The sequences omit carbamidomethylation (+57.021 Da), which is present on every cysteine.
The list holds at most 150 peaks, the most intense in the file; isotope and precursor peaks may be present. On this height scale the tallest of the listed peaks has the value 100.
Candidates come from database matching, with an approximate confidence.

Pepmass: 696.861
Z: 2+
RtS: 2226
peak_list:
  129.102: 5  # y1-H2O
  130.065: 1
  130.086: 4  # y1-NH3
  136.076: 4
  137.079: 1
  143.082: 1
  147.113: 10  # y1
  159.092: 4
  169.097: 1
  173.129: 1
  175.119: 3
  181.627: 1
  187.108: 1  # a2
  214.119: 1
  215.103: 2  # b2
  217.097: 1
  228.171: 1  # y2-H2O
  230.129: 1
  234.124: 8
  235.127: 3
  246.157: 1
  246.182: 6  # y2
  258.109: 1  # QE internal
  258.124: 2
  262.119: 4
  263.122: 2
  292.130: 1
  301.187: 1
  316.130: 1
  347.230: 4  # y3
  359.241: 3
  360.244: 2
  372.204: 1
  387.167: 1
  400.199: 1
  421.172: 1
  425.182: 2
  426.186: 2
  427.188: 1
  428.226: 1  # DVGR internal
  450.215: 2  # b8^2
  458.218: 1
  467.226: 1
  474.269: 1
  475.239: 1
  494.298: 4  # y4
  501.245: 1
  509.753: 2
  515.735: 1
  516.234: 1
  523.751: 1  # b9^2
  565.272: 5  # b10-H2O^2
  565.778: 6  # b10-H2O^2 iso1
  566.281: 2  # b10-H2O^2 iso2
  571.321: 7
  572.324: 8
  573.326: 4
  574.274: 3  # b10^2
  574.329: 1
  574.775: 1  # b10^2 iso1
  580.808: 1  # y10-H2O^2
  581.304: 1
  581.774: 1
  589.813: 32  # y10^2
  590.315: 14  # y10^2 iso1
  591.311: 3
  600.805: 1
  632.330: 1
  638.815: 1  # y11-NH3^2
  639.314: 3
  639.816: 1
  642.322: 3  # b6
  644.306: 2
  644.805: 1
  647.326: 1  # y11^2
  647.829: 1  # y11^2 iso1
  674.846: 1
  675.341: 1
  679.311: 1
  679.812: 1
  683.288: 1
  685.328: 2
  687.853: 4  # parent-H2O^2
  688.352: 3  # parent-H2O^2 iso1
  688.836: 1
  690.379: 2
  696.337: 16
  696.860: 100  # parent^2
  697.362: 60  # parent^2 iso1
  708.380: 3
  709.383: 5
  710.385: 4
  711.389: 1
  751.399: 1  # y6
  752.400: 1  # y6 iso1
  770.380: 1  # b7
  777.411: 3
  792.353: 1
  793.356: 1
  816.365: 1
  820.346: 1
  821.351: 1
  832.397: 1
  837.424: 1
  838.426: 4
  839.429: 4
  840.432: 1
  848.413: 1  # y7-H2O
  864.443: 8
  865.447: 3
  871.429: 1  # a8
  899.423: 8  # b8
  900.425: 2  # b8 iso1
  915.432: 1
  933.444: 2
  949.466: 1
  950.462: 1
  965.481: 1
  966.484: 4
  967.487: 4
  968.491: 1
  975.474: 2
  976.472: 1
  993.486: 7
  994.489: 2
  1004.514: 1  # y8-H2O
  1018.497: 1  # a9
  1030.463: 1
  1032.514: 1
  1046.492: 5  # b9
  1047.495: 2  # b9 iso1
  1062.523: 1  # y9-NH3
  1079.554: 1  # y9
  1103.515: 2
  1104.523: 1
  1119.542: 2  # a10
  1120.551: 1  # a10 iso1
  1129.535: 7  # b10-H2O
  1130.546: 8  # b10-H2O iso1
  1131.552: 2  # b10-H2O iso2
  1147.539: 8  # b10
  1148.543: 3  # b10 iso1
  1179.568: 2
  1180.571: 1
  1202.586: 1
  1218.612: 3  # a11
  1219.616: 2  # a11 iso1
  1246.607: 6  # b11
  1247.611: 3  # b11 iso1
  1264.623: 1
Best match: VDVGRDQEFTVK, 0.99
Modifications: none | Elemental formula: C60H97N17O21 | Monoisotopic mass: 1391.7045 Da | Backbone bonds with an ion: 9 of 11 | Precursor neutral mass: 1391.707 Da | Order not shown by the fragments: G4-D6
Probable second peptide in the scan: NFYQEHPDLAR/2 at m/z 695.33, with 175.119 y1, 246.157 y2, 262.119 b2, 359.241 y3, 425.182 b3, 474.269 y4, 571.321 y5, 708.380 y6, 837.424 y7, 965.481 y8

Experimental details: Sample origin: Cricetulus griseus. Conditions of this sample: strain: CHO-K1GS (non-antibody producing); material: cell pellet; medium: CD FortiCHO with 4 mM L-glutamine; treatment: cycloheximide before harvest; dose: 100 µg/ml for 5 min; time: 96 h (exponential phase). The protease used was trypsin. Spectra from Orbitrap Eclipse, fragmentation method HCD.